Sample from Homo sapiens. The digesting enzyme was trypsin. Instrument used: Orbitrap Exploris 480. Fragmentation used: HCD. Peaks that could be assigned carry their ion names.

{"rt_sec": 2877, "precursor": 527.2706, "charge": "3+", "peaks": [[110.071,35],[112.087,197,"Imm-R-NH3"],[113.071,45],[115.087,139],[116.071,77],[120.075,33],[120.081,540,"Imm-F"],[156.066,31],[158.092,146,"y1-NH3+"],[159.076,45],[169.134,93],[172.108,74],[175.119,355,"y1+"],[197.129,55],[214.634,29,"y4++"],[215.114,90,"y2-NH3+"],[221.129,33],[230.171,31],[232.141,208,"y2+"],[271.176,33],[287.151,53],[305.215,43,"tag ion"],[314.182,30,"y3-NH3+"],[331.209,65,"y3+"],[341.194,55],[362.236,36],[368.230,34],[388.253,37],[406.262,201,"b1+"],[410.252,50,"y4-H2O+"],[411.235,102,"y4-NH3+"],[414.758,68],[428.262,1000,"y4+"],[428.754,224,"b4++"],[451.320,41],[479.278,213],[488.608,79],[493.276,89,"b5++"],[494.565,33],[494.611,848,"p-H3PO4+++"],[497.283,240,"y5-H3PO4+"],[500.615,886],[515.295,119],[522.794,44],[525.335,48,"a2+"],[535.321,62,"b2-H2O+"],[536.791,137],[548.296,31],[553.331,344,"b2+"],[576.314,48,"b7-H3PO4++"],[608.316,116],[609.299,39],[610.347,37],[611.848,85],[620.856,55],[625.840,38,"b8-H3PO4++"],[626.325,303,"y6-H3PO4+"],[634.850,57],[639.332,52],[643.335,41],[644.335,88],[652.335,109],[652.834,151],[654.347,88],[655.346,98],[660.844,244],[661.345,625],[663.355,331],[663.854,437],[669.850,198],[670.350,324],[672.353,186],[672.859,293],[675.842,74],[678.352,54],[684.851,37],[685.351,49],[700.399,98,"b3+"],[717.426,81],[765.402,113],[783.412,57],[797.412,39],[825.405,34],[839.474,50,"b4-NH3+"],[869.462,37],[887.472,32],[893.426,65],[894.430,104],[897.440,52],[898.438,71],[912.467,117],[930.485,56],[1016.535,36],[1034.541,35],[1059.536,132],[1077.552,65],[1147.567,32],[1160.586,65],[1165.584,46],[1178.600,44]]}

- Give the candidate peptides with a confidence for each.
  (+304.21)-TFFRES(+79.97)PVGR - 99%

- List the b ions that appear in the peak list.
  b1, b2, b3, b4 and b5.

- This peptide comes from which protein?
  Periphilin-1 (PPHLN1, Q8NEY8), residues 128 to 137.

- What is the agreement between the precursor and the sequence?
  The m/z calculates to 527.2700, so the error is +1.2 ppm.

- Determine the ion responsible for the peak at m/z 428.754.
  The peak at m/z 428.754 is assigned to b4++, which represents the first 4 residues (TFFR), charge 2+.